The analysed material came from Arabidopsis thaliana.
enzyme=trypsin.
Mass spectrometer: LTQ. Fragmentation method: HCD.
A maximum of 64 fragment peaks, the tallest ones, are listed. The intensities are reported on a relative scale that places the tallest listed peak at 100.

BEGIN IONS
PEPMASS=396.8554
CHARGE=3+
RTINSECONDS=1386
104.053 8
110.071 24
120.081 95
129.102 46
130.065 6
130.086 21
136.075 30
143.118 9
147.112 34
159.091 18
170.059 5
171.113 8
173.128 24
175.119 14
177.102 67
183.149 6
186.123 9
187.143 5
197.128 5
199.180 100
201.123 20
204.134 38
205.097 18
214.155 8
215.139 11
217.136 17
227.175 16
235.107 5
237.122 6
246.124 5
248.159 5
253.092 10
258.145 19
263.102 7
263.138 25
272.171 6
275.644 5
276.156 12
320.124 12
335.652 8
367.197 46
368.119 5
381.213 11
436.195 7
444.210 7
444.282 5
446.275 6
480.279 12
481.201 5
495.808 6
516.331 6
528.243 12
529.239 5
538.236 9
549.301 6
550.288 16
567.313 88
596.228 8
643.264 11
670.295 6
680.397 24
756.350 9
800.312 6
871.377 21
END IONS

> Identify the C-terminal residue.
Lysine (K)

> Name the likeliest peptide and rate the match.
{"IGFDLDHDEK": "99%"}

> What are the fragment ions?
110.071 imm H, 120.081 imm F, 129.102 y1-H2O, 130.086 y1-NH3, 143.118 a2, 147.112 y1, 171.113 b2, 258.145 y2-H2O, 276.156 y2, 320.124 int(GFD), 368.119 int(DHD), 436.195 y7^2+, 481.201 int(DLDH), 528.243 y4, 529.239 y9-H2O^2+, 538.236 y9^2+, 643.264 y5, 756.350 y6, 871.377 y7

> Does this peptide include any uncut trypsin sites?
None present.

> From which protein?
Chaperone protein ClpC2, chloroplastic (CLPC2, Q9SXJ7), residues 793 to 802 (shared; other genes: 3).

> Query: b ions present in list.
b2.